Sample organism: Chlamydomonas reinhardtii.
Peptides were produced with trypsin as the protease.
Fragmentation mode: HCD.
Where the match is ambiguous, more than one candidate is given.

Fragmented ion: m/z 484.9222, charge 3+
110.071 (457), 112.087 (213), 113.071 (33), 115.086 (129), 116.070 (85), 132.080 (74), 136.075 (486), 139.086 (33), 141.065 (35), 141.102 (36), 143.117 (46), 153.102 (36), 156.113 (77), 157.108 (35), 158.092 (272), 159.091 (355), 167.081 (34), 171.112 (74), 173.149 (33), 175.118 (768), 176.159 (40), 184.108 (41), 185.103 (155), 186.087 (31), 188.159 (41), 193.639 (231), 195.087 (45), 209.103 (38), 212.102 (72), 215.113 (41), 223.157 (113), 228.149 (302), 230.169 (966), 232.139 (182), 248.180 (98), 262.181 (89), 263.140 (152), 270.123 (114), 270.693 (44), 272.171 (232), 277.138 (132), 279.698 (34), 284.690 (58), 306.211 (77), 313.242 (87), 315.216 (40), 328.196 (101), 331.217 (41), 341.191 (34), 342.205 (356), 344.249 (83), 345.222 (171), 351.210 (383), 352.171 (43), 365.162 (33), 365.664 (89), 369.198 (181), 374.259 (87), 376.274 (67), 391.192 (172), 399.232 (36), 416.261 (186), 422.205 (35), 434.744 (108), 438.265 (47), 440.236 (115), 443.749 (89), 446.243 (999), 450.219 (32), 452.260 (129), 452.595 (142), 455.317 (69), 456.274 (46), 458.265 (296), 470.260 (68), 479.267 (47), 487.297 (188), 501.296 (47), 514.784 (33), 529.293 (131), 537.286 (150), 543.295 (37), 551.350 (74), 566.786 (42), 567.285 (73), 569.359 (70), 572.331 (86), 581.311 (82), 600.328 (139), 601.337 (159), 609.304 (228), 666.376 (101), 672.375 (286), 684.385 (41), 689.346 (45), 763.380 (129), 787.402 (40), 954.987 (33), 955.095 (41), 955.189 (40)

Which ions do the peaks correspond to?
175.118 = y1, 345.222 = y3, 416.261 = y4, 487.297 = y5, 601.337 = y6, 672.375 = y7, 787.402 = y8, 263.140 = y8³⁺, 193.639 = b1²⁺, 277.138 = b2²⁺, 391.192 = b4²⁺, 157.108 = y1-H2O, 158.092 = y1-NH3, 328.196 = y3-NH3, 399.232 = y4-NH3, 228.149 = b2-H3PO4²⁺, 284.690 = b3-H3PO4²⁺, 342.205 = b4-H3PO4²⁺, 434.744 = b6-H3PO4²⁺, 470.260 = b7-H3PO4²⁺, 452.260 = prec-H3PO4³⁺, 112.087 = immonium R-NH3, 230.169 = whole tag, 452.595 = prec-H3PO4³⁺ isotope

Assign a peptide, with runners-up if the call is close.
[TMT6plex]-RS[Phospho]LDANAAGLR
Assignment confidence: high